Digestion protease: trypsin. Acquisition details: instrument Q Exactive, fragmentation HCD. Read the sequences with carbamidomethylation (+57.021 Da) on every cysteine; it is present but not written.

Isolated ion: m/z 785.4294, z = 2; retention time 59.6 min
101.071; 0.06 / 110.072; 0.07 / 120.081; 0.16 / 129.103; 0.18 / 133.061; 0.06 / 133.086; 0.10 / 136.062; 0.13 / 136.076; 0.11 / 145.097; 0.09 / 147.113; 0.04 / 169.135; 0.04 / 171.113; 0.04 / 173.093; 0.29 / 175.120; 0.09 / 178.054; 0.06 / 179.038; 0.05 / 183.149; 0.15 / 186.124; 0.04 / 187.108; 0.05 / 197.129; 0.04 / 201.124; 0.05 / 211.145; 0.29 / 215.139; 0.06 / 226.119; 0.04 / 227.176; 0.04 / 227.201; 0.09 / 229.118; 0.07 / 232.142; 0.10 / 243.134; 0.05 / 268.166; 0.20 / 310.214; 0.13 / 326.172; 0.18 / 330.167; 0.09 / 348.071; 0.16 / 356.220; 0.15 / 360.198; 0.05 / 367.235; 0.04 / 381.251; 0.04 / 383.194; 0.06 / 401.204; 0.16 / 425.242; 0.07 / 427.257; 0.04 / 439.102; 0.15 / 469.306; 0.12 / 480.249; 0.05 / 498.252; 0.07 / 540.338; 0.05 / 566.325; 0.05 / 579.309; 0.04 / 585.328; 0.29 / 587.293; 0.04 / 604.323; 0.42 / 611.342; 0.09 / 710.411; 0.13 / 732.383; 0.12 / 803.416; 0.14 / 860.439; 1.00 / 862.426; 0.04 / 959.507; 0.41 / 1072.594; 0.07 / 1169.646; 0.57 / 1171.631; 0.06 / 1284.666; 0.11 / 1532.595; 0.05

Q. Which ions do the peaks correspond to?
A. 101.071: immonium Q, 120.081: immonium F, 145.097: a2, 173.093: b2, 175.120: y1, 183.149: PL-CO internal, 197.129: TI-H2O internal, 201.124: ID-CO internal, 211.145: PL internal, 215.139: TI internal, 226.119: QP internal, 229.118: ID internal, 232.142: y2, 268.166: b3-H2O, 310.214: PLV internal, 326.172: IDP internal, 330.167: TID internal, 360.198: y3, 367.235: PLVG internal, 383.194: b4-H2O, 401.204: b4, 425.242: DPLV internal, 498.252: b5, 585.328: y11++, 587.293: y5-NH3, 604.323: y5, 611.342: b6, 710.411: b7, 732.383: y6, 803.416: y7, 860.439: y8, 959.507: y9, 1072.594: y10, 1169.646: y11, 1284.666: y12

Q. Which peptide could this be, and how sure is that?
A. ATIDPLVGAQPFQGR
Match probability: 99%

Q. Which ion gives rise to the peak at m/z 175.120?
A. For m/z 175.120, the assignment is y1: the last residue (R), charge 1+.

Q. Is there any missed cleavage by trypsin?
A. None present.

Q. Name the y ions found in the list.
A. y1, y2, y3, y5, y6, y7, y8, y9, y10, y11 and y12.